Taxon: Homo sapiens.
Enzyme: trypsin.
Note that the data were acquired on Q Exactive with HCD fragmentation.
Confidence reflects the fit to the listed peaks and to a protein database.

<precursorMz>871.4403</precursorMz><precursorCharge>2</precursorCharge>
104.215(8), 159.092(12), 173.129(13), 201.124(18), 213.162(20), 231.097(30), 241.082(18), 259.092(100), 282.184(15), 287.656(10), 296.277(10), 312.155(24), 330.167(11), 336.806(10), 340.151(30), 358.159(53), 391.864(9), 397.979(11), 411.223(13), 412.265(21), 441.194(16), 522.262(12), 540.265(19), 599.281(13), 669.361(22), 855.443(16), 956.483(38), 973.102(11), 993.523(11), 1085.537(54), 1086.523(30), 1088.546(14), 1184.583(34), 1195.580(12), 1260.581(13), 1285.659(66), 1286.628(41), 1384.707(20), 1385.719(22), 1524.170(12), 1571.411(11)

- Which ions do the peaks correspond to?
  y4+ = 412.265, y6+ = 669.361, y7+ = 855.443, y8+ = 956.483, y9+ = 1085.537, y10+ = 1184.583, y11+ = 1285.659, y12+ = 1384.707, b2+ = 259.092, b3+ = 358.159, b2-H2O+ = 241.082, b3-H2O+ = 340.151, b5-H2O+ = 540.265, a2+ = 231.097, a3+ = 330.167, int VT-CO = 173.129, int VT = 201.124, Imm-W = 159.092, y12+ iso1 = 1385.719

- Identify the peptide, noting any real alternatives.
  EEVVTVETWQEGSLK[Label:13C(6)15N(2)] (secure, 99%)

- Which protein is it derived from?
  Glutathione S-transferase P (GSTP1, P09211), residues 31 to 45.

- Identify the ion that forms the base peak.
  The peak at m/z 259.092 comes from b2+, that is, the first 2 residues (EE), charge 1+.